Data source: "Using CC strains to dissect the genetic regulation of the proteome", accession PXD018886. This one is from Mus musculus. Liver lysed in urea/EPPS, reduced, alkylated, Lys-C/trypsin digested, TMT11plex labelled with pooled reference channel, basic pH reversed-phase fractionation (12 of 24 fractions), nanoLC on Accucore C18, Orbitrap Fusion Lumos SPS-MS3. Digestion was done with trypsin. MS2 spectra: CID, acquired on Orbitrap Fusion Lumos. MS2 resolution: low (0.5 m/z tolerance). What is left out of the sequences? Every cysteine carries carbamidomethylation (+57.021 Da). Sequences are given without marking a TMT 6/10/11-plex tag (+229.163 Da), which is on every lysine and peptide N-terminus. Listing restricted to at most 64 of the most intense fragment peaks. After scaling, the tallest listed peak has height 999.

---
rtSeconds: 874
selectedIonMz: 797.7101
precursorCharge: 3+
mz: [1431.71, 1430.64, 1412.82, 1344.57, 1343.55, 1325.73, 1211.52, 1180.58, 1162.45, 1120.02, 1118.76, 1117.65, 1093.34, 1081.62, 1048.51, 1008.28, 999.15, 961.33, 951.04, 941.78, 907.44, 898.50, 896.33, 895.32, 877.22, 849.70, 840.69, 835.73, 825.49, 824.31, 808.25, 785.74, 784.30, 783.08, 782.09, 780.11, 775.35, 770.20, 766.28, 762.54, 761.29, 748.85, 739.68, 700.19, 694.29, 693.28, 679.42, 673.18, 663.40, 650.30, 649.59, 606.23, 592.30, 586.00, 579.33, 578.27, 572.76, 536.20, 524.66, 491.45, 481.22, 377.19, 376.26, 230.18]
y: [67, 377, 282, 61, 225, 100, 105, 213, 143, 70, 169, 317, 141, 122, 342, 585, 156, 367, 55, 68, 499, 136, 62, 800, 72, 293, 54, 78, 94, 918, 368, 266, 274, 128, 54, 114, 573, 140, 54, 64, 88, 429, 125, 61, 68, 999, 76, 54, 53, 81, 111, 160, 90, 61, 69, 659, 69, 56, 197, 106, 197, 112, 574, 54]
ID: FTNSESPTSYSHMDSDK (confident)
Mods: only the fixed ones; Molecular formula: C96[13C]8H157N23[15N]2O37S; Theoretical neutral mass: 2390.1102 Da; Intensity explained: 79%; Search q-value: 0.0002; Protein's organism: Mus musculus; Measured neutral mass: 2390.108 Da; Order taken from the database: F1-N3
Peak labels:
693.28  y4
824.31  y5
895.32  b6
578.27  y3
1008.28  b16^2 or y16^2
376.26  y1
775.35  b12-18^2
907.44  b14^2
748.85  y11^2
1430.64  b11
808.25  b5
961.33  y6
1048.51  y7
849.70  b13^2
784.30  b12^2
1343.55  b10
1180.58  b9
481.22  y6^2
524.66  y7^2
606.23  y8^2
1162.45  b9-18
1093.34  b8
898.50  b14-18^2
649.59  y9^2
491.45  y2
1211.52  y8
825.49  y5 isotope
592.30  b3
679.42  b4
877.22  b6-18
579.33  y3 isotope
694.29  y4 isotope
941.78  b15-18^2
1431.71  b11 isotope
896.33  b6 isotope
1344.57  b10 isotope
700.19  y10^2
951.04  b15^2
663.40  b10-18^2